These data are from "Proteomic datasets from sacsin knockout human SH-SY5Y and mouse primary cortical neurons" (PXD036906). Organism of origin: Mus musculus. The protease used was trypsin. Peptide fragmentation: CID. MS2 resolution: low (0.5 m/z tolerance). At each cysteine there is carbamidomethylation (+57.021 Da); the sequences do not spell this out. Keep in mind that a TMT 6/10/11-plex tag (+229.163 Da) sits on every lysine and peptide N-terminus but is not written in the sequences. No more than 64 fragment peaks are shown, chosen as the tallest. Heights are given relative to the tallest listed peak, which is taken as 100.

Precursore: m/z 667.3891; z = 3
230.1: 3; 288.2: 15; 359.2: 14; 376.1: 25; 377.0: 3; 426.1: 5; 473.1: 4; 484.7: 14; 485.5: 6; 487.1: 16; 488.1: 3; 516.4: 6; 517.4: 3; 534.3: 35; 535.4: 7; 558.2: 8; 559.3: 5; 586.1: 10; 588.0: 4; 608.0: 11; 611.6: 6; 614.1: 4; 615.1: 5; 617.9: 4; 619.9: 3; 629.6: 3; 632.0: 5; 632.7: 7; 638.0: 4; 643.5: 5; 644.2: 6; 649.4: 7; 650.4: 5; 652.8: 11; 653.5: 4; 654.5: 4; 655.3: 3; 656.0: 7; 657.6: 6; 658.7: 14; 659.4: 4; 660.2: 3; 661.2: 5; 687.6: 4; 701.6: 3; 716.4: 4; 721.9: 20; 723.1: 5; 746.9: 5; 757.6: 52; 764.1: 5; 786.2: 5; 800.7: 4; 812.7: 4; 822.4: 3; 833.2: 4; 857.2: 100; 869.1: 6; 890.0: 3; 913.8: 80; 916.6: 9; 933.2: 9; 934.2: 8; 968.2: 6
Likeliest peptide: VVWPSAVVFDLAQALR
Match probability: 0.90
Mods: only the fixed ones; Mass error: -0.2 ppm; Share of listed intensity explained: 60%; Backbone bonds with an ion: 9 of 15; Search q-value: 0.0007; Protein's organism: Mus musculus; Precursor neutral mass: 1999.145 Da; Residues whose order the peaks leave open: V1-W3, P4-V7, D10-L11
Labelled peaks: y2+ = 288.2, y3+ = 359.2, y4+ = 487.1, y5+ = 558.2, y7+ = 786.2, y8+ = 933.2, b3+ = 614.1, b7++ = 484.7, b8++ = 534.3, b9++ = 608.0, b11++ = 721.9, b12++ = 757.6, b14++ = 857.2, b15++ = 913.8, a3+ = 586.1, y4+ isotope = 488.1